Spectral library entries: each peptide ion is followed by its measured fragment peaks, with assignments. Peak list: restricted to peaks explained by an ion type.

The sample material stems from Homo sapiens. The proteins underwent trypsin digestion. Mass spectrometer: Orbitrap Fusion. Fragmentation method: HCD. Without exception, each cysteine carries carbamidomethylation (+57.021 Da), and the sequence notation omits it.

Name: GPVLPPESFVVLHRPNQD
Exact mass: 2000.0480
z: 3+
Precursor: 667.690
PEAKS
120.081:43 [immonium F], 127.086:83 [a2], 155.081:197 [b2], 183.149:20 [internal LP-28], 211.145:19 [internal LP], 226.155:59 [a3], 236.139:21 [b3-18], 254.150:303 [b3],
324.155:24 [internal PPE], 339.239:120 [a4], 367.234:75 [b4], 473.200:26 [y4], 629.302:48 [y5], 657.325:32 [internal PPESFV], 766.360:69 [y6], 769.392:146 [y13^2+],
808.918:25 [y14-18^2+], 809.407:60 [y14-17^2+], 817.919:999 [y14^2+], 874.462:62 [y15^2+], 879.444:58 [y7], 978.511:38 [y8], 1077.580:26 [y9], 1224.656:25 [y10],
1311.689:17 [y11], 1312.681:18 [y11 13C], 1537.784:23 [y13]
Assignment confidence: confident

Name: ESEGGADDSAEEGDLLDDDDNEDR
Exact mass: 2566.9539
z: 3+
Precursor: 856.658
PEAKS
102.055:86 [a1], 175.119:84 [y1], 187.071:35 [internal EG], 199.071:33 [b2-18], 199.180:32 [internal LL-28], 201.123:39 [internal DL-28], 227.175:24 [internal LL], 229.118:25 [internal DL],
241.082:38 [internal EE-18], 259.092:48 [internal EE], 290.146:66 [y2], 302.098:76 [internal ADD], 328.114:23 [b3-18], 385.134:37 [b4-18], 419.188:28 [y3], 431.141:26 [internal EEGD],
442.157:77 [b5-18], 513.193:62 [b6-18], 531.205:32 [b6], 533.231:106 [y4], 553.716:28 [y9^2+], 646.233:32 [b7], 648.259:124 [y5], 743.248:37 [b8-18],
761.257:49 [b8], 763.286:173 [y6], 830.284:65 [b9-18], 848.289:59 [b9], 861.293:28 [y7-17], 878.312:327 [y7], 901.317:78 [b10-18], 919.327:74 [b10],
975.328:67 [y8-18], 976.320:88 [y8-17], 993.340:999 [y8], 1030.359:62 [b11-18], 1048.370:115 [b11], 1088.412:34 [y9-18], 1089.406:40 [y9-17], 1106.423:513 [y9],
1159.403:27 [b12-18], 1177.414:39 [b12], 1219.505:79 [y10], 1331.449:26 [b14-18], 1334.535:27 [y11], 1349.460:143 [b14], 1391.557:57 [y12], 1462.547:30 [b15]
Assignment confidence: confident

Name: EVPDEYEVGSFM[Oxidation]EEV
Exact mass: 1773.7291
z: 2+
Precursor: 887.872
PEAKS
120.081:247 [immonium F], 136.076:191 [immonium Y], 229.118:149 [b2], 376.170:101 [y3], 523.206:232 [y4], 634.238:235 [internal PDEYE], 670.280:193 [y5], 733.305:406 [b6],
796.320:270 [y7-18], 814.328:818 [y7], 862.339:440 [b7], 913.399:500 [y8], 961.417:999 [b8], 1018.439:140 [b9], 1042.433:154 [y9], 1105.469:157 [b10],
1252.537:159 [b11], 1449.557:104 [y12]
Assignment confidence: confident

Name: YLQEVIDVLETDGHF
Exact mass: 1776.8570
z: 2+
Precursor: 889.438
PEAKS
101.071:236 [immonium Q], 110.071:64 [immonium H], 120.081:109 [immonium F], 136.076:509 [immonium Y], 201.124:66 [internal EV-28], 229.118:72 [internal EV], 230.114:94 [internal QE-28], 240.098:93 [internal QE-18],
242.150:154 [internal LQ], 243.134:93 [internal LE], 249.160:619 [a2], 258.109:349 [internal QE], 277.155:306 [b2], 303.145:175 [y2], 328.188:91 [internal VID], 339.166:76 [internal QEV-18],
357.177:244 [internal QEV], 360.167:190 [y3], 371.193:153 [internal LQE], 405.214:351 [b3], 411.162:64 [internal TDGH], 470.261:104 [internal LQEV], 475.193:180 [y4], 506.263:101 [a4],
534.256:374 [b4], 576.242:334 [y5], 605.331:170 [a5], 633.324:202 [b5], 687.274:120 [y6-18], 705.285:330 [y6], 742.355:177 [y13-18^2+], 746.413:63 [b6],
818.369:552 [y7], 917.437:338 [y8], 1014.455:58 [y9-18], 1032.465:863 [y9], 1127.541:122 [y10-18], 1145.549:999 [y10], 1226.600:59 [y11-18], 1244.614:479 [y11],
1355.653:78 [y12-18], 1373.660:445 [y12], 1484.700:101 [y13-17], 1501.727:85 [y13], 1502.719:121 [y13 13C]
Assignment confidence: confident